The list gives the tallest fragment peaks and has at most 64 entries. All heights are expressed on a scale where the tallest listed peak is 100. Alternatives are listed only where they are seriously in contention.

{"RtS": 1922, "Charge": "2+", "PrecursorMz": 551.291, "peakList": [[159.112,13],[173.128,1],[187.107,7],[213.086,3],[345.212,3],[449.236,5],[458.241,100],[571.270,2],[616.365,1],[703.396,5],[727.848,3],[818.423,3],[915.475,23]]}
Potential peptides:
- SVPDSSALPTK (prob. 99%)
Protein's organism: Homo sapiens | Neutral mass: 1100.567 Da
Matched peaks: 345.212 y3+, 616.365 y6+, 703.396 y7+, 818.423 y8+, 915.475 y9+, 458.241 y9++, 187.107 b2+, 449.236 y9-H2O++, 159.112 a2+, 213.086 int(PD), 571.270 int(PDSSAL)

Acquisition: Sample origin: Homo sapiens. For these spectra the fragmentation method was HCD.